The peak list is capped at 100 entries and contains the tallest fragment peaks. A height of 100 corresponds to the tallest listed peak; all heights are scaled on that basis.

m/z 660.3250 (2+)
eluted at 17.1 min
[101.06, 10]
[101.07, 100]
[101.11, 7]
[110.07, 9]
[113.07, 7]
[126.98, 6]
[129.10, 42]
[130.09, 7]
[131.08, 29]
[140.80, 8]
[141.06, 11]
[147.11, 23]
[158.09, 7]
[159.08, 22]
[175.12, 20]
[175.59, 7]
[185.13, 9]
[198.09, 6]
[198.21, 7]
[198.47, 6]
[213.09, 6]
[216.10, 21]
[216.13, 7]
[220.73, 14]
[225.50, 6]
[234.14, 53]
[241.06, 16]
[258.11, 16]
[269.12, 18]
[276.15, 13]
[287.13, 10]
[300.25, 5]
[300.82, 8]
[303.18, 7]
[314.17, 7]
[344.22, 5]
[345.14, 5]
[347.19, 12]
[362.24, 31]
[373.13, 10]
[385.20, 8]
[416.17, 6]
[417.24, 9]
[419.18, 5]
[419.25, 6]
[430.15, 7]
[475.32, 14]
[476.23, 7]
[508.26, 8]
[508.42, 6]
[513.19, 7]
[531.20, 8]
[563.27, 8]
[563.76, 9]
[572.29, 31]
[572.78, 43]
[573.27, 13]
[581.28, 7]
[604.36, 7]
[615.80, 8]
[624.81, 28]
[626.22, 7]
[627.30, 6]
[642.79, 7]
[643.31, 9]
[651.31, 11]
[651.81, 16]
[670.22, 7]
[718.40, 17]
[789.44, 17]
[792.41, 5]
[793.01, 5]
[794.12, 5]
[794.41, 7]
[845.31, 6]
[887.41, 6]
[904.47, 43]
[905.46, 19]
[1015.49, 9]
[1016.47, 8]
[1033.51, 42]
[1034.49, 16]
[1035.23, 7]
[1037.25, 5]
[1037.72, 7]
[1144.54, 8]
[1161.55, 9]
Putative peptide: ASQEDANEIKSK [secure]
Chemical formula: C53H90N16O23
Precursor error: -0.8 ppm
Share of listed intensity explained: 68%
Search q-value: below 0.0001
Source protein: E3 ubiquitin-protein ligase BRE1A (RNF20, Q5VTR2)
Taxon: Homo sapiens
Assignments:
101.07: immonium Q
101.11: immonium K
129.10: y1-H2O
130.09: y1-NH3
131.08: a2
141.06: b2-H2O
147.11: y1
159.08: b2
198.09: int SQ-H2O
216.10: int SQ
216.13: y2-H2O
234.14: y2
258.11: int QE
269.12: b3-H2O
287.13: b3
344.22: y3-H2O
345.14: int SQE
362.24: y3
373.13: int QED
416.17: b4
430.15: int EDAN
475.32: y4
508.26: y9-H2O(2+)
513.19: b5-H2O
531.20: b5
572.29: y10-H2O(2+)
572.78: y10-NH3(2+)
581.28: y10(2+)
604.36: y5
615.80: y11-H2O(2+)
624.81: y11(2+)
651.31: prec-H2O(2+)
651.81: prec-NH3(2+)
718.40: y6
789.44: y7
845.31: b8
904.47: y8
1015.49: y9-H2O
1016.47: y9-NH3
1033.51: y9
1144.54: y10-NH3
1161.55: y10

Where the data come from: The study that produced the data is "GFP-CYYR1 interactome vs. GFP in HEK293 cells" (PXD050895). Material from Homo sapiens was analysed. Cleaved with trypsin. Setup: Q Exactive HF-X, HCD.